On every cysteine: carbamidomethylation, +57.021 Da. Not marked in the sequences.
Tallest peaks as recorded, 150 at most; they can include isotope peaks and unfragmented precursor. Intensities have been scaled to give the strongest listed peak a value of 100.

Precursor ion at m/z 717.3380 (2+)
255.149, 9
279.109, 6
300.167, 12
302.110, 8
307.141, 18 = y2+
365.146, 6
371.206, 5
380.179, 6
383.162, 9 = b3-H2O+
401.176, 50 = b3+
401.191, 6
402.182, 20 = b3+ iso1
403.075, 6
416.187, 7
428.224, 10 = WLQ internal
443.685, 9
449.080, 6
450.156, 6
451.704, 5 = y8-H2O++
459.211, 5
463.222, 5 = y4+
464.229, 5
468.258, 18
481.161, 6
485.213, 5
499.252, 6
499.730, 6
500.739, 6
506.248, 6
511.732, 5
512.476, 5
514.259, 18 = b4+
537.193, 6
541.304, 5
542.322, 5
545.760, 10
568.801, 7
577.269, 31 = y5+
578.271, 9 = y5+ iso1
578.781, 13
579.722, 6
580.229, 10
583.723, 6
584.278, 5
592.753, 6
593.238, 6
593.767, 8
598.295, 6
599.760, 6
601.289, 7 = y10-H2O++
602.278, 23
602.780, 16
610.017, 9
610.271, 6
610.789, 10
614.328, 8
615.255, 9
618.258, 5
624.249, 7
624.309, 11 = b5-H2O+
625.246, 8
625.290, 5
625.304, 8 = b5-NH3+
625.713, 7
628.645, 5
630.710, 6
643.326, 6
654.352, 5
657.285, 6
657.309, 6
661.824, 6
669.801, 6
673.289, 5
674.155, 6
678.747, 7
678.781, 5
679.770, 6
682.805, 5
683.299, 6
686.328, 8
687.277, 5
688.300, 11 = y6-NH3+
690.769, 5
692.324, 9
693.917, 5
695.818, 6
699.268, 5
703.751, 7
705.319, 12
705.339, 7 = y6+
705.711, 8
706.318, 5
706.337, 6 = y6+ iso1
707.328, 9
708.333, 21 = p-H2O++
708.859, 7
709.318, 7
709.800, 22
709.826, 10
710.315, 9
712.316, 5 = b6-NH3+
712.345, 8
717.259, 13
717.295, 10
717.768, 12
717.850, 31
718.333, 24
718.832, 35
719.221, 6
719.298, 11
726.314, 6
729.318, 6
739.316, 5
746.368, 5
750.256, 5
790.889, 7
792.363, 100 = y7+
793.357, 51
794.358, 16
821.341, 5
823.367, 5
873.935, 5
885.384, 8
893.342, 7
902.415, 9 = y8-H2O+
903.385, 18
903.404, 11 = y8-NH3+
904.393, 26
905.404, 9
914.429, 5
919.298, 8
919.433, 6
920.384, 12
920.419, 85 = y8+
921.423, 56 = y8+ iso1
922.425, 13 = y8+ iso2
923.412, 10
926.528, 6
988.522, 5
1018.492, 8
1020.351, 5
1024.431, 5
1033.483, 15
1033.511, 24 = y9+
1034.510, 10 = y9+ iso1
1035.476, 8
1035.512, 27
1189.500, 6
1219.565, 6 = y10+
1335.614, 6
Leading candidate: VDWLQSQNGVCK (prob. 99%)
Chemical formula: C61H96N18O20S | Precursor mass error: -10.8 ppm | Cleavages seen: 8 of 11 | Neutral mass: 1432.661 Da

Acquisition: Sample conditions: organism: Macaca fascicularis; material: sperm. Proteolysis was carried out with trypsin. Mass spectrometer used: timsTOF Pro.